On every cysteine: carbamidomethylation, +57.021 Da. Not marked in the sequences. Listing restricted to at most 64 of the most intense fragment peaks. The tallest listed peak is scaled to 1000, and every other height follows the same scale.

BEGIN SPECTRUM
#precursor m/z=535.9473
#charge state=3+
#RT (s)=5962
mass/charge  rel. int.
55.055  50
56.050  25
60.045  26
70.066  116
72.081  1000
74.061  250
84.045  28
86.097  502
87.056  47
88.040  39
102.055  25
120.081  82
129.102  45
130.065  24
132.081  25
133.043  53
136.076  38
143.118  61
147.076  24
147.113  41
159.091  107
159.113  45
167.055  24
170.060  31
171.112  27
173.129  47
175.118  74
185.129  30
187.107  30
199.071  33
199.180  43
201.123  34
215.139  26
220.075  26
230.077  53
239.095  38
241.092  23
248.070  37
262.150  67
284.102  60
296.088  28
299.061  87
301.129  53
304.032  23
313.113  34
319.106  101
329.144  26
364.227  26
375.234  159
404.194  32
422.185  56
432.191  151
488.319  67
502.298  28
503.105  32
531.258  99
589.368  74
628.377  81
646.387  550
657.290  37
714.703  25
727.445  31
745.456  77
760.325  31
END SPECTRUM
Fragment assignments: 60.045 immonium S, 72.081 immonium V, 74.061 immonium T, 86.097 immonium L/I, 87.056 immonium N, 88.040 immonium D, 133.043 a1, 173.129 int TV-28, 175.118 y1, 185.129 int AL, 201.123 int TV, 215.139 int TL, 220.075 a2, 230.077 int ND, 248.070 b2, 262.150 y2, 319.106 b3, 329.144 int VND, 364.227 y7-18^2, 375.234 y3, 404.194 a4, 432.191 b4, 488.319 y4, 531.258 b5, 589.368 y5, 628.377 y6-18, 646.387 y6, 727.445 y7-18, 745.456 y7, 760.325 b7
Best hit: CSALVNDTVGTLLSR (confidence 99%)
Formula: C66H116N20O24S
Cleavages seen: 12 of 14
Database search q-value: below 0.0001
Source protein: Phosphotransferase (CNAG_03769, J9VNK3)
Location: 190-204
Taxon: Cryptococcus neoformans
Measured neutral mass: 1604.820 Da

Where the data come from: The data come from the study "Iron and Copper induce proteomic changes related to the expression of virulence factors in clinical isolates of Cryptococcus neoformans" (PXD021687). The analysed material came from Cryptococcus neoformans VNI. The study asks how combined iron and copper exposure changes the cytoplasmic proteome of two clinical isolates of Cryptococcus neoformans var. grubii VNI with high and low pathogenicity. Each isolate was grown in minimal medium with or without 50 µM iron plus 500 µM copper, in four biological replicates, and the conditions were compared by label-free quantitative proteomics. The sample: strain: clinical isolate 2807 (VNI); material: cytoplasmic protein extract of yeast cells; medium: minimal medium. Proteolysis: trypsin. Analysis was carried out on Q Exactive HF.